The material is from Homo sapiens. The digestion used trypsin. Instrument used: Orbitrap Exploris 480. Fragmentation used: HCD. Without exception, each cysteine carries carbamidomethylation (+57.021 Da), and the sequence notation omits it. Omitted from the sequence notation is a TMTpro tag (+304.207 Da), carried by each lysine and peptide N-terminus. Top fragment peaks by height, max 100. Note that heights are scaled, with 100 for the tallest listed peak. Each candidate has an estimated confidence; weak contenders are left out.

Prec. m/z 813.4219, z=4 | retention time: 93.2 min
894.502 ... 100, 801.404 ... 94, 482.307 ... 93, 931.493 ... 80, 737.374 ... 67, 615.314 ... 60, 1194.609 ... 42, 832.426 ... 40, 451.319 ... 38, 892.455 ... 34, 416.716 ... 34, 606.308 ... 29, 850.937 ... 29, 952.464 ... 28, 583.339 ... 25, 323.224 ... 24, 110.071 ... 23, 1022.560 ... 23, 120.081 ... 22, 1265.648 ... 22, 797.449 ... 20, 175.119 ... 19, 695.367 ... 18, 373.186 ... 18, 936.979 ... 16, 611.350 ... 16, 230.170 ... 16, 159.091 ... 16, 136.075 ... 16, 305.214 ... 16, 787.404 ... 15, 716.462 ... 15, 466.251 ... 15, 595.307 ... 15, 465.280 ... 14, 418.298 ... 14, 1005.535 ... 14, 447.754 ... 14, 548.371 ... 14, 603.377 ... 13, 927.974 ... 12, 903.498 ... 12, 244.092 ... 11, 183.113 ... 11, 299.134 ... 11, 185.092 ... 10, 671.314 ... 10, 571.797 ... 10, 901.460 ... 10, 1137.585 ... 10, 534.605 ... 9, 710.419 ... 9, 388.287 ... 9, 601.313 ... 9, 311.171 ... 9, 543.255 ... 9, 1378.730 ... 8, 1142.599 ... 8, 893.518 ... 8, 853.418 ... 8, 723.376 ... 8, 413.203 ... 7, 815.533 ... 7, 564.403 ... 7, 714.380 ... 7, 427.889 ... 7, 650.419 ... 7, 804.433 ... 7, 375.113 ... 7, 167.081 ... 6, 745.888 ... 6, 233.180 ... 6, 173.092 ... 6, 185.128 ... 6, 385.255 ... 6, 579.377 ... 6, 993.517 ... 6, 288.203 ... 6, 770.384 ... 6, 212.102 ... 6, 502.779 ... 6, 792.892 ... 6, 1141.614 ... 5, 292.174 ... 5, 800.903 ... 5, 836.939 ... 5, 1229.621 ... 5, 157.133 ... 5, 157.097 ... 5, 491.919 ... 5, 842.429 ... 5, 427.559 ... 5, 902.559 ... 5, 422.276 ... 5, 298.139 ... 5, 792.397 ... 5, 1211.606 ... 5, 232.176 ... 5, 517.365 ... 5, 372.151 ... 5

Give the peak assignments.
175.12 y1, 288.20 y2, 385.26 y3, 482.31 y4, 611.35 y5, 710.42 y6, 797.45 y7, 894.50 y8, 447.75 y8++, 1022.56 y9, 1137.59 y10, 1194.61 y11, 1265.65 y12, 1378.73 y13, 695.37 b4, 832.43 b5, 416.72 b5++, 931.49 b6, 466.25 b6++, 1142.60 b8, 571.80 b8++, 1229.62 b9, 615.31 b9++, 737.37 b11++, 801.40 b12++, 850.94 b13++, 901.46 b14++, 936.98 b15++, 993.52 b16++, 465.28 y4-NH3, 1005.54 y9-NH3, 502.78 y9-H2O++, 1211.61 b9-H2O, 606.31 b9-H2O++, 792.40 b12-H2O++, 792.89 b12-NH3++, 842.43 b13-NH3++, 892.46 b14-H2O++, 927.97 b15-H2O++, 804.43 a5, 903.50 a6, 157.10 internal-SP-CO, 157.13 internal-AL-CO, 167.08 internal-SP-H2O, 173.09 internal-TA, 185.09 internal-SP, 185.13 internal-AL, 212.10 internal-PN, 244.09 internal-DQ, 299.13 internal-PNS, 311.17 internal-VPN, 372.15 internal-AGDQ, 373.19 internal-PFQ, 413.20 internal-PSVQ(deam), 543.26 internal-PNSPF, 671.31 internal-PNSPFQ, 110.07 imm H, 120.08 imm F, 305.21 cleaved tag

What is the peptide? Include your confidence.
FGGEHVPNSPFQVTALAGDQPSVQ(deam)PPLR, near certain, 99%

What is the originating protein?
Filamin-A (FLNA, P21333), residues 1726 to 1753.